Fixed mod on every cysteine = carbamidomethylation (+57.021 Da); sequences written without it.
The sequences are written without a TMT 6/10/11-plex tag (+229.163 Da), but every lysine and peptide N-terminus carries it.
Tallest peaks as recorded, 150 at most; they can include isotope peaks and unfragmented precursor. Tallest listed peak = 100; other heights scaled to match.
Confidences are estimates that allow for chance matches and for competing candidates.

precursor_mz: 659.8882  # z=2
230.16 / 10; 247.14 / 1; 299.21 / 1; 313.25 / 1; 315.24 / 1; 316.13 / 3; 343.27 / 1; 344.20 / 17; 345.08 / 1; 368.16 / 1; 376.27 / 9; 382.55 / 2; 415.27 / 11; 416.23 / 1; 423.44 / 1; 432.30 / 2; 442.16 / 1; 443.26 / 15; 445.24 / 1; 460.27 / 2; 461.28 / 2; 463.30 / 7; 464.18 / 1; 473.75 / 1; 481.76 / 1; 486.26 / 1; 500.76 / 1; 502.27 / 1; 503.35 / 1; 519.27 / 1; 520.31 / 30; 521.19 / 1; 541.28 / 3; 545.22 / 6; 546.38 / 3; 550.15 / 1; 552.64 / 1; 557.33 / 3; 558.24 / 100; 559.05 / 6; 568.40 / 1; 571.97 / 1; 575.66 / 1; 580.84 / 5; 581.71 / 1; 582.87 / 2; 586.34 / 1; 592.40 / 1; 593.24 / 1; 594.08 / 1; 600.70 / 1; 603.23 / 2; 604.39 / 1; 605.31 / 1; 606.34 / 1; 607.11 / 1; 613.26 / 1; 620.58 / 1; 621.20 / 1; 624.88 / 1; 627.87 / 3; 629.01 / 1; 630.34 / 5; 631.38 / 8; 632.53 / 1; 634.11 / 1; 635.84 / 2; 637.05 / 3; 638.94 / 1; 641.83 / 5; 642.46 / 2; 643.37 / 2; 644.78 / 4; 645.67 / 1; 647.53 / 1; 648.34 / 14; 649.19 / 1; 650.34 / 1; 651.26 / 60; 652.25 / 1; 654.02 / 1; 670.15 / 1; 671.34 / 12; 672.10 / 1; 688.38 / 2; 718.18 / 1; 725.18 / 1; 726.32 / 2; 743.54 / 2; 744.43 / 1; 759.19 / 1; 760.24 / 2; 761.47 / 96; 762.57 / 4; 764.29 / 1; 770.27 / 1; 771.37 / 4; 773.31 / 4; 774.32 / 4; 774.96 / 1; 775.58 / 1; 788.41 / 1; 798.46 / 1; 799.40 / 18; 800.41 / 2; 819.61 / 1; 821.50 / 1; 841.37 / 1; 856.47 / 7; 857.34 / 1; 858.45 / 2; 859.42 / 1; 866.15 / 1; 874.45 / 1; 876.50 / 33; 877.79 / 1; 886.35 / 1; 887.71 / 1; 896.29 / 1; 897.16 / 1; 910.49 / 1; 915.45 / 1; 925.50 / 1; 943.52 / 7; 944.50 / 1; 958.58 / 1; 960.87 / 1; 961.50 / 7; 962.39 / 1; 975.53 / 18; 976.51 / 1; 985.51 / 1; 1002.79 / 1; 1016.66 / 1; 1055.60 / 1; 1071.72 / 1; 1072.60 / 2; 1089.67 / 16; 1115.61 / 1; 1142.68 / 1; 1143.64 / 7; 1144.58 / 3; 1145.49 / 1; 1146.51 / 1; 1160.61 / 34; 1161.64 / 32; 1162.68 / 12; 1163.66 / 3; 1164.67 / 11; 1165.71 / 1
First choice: NVDLQGSK
Est. probability: 99%
Modified residues: only the fixed ones
Chemical formula: C51[13C]8H101N13[15N]2O18
Calculated monoisotopic mass: 1317.7658 Da
Protein match: Argininosuccinate lyase (Asl, P20673)
Organism: Rattus norvegicus
Cleavage: one end was not made by the enzyme
Stretches of unproven order: none
Marked peaks:
ion	m/z
b(3)	558.24
y(5)	761.47
p-H2O++	651.26
y(6)	876.50
y(3)	520.31
y(7)	975.53
b(5)	799.40
b(1)	344.20
b(2)	443.26
y(4)	648.34
b(4)	671.34
a(2)	415.27
y(1)	376.27
y(4)-NH3	631.38
b(6)	856.47
b(7)	943.52
y(2)	463.30
b(3) isotope	559.05
y(4)-H2O	630.34
y(5) isotope	762.57
b(3)-NH3	541.28
b(5) isotope	800.41
y(4) isotope	649.19
y(3) isotope	521.19
y(7) isotope	976.51
y(2) isotope	464.18
b(6) isotope	857.34
b(7) isotope	944.50
y(4)-NH3 isotope	632.53

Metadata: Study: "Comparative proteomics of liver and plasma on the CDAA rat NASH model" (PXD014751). The sample was sourced from Rattus norvegicus. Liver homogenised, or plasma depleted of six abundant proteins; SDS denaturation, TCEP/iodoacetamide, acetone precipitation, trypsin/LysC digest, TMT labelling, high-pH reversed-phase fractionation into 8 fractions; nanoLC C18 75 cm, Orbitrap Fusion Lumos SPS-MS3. Sample details: strain: Han Wistar (RjHan:WI); time: 12 weeks on diet; diet: CDAA and CSAA animals mixed in one TMT plex. Proteins were subjected to digestion with trypsin. Data were collected with CID fragmentation on Orbitrap Fusion Lumos. The fragment scans are low resolution (about ±0.5 m/z).